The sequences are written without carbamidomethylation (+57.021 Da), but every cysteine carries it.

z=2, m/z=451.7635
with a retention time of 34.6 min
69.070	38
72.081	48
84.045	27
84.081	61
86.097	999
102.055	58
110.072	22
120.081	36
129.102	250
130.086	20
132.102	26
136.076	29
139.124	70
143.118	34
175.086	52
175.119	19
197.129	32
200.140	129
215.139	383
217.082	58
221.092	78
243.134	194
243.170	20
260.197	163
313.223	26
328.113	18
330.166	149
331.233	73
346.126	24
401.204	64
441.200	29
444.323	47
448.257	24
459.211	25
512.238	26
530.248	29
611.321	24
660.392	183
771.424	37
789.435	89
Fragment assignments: y1 +I 132.102, y2 +K 260.197, y3 +A 331.233, y4 +L 444.323, y6 +SE 660.392, y7 +E 789.435, b2 +IE 243.134, b3 +S 330.166, b4 +E 459.211, b7 +LAK 771.424, y2-NH3 243.170, y3-H2O 313.223, b4-H2O 441.200, a2 215.139, AK internal 200.140, ES internal 217.082, ESE-H2O internal 328.113, ESE internal 346.126, SELA internal 401.204, imm E-H2O 84.045, imm K-NH3 84.081, imm L/I 86.097, imm E 102.055
Putative IDs:
1) IESELAKI 0.99
Modified residues: none
Chemical formula: C40H71N9O14
Calculated monoisotopic mass: 901.5120 Da
Precursor mass error: +0.4 ppm
Explained intensity: 78%
Backbone bonds with an ion: 7 of 7
From protein: 14-3-3 domain-containing protein (SMACR_00625, A0A8S8ZRF9)
Protein positions: 88-95
Organism: Sordaria macrospora
Measured neutral mass: 901.512 Da
Peptide ends: one end was not made by the enzyme
Order taken from the database: none

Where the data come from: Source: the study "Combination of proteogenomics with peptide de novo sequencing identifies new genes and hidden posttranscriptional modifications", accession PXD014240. The sample derives from Sordaria macrospora. Recorded for this sample: strain: R19027 (wild type); genotype: wild type; genome: PRJNA391581; material: mycelium; time: 7 days; medium: BMM liquid medium; method: trypsin digestion, pH 8. Enzyme: trypsin.